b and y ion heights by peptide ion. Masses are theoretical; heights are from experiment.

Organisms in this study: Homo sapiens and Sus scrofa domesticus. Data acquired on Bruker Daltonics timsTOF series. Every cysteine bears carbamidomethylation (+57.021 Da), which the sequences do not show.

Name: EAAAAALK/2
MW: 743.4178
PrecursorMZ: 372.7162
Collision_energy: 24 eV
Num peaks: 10
201.087 36 b2
260.197 49 y2
272.124 31 b3
331.234 60 y3
343.161 29 b4
402.271 86 y4
414.198 23 b5
473.308 100 y5
544.345 95 y6
615.382 59 y7

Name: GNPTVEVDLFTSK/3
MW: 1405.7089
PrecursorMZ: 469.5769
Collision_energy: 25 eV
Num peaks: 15
234.145 25 y2
298.176 61 y5^2
335.193 70 y3
370.172 100 b4
469.241 31 b5
482.261 44 y4
595.345 48 y5
598.283 41 b6
618.330 71 y11^2
710.372 44 y6
809.440 64 y7
812.378 67 b8
938.483 33 y8
1037.551 36 y9
1138.599 19 y10

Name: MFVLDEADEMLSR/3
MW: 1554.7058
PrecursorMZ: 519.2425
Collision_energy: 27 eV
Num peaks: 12
262.151 60 y2
279.116 52 b2
375.235 58 y3
378.185 35 b3
506.276 72 y4
606.296 38 b5
635.318 100 y5
750.345 66 y6
806.375 27 b7
821.382 26 y7
921.402 5 b8
950.425 40 y8

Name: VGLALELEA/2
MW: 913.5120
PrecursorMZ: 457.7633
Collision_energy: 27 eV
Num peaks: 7
270.181 62 b3
332.182 38 y3
341.218 57 b4
454.302 40 b5
583.345 100 b6
696.429 35 b7
825.472 24 b8